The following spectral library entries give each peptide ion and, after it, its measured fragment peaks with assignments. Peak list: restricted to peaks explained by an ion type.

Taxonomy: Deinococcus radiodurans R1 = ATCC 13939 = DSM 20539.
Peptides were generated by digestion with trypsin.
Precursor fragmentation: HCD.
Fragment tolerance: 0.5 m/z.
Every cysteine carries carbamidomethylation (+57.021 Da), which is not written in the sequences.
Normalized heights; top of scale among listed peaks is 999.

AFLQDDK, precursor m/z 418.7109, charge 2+
BEGIN PEAKS
619.32 ... 169 <y5 13C>
618.39 ... 509 <y5>
505.24 ... 139 <y4>
488.24 ... 230 <y4-NH3>
262.26 ... 234 <y2>
219.16 ... 201 <b2>
191.18 ... 708 <a2>
147.13 ... 80 <y1>
129.12 ... 219 <y1-H2O>
120.18 ... 999 <immonium F>
END PEAKS
P(correct): 99%

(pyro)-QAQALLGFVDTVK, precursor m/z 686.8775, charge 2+
BEGIN PEAKS
878.72 ... 359 <y8>
765.58 ... 464 <y7>
665.57 ... 65 <b7>
608.32 ... 67 <b6>
561.35 ... 88 <y5>
543.37 ... 83 <y5-H2O>
467.25 ... 106 <a5>
462.36 ... 91 <y4>
383.12 ... 999 <y7++>
382.25 ... 498 <b4>
311.24 ... 391 <b3>
END PEAKS
P(correct): 99%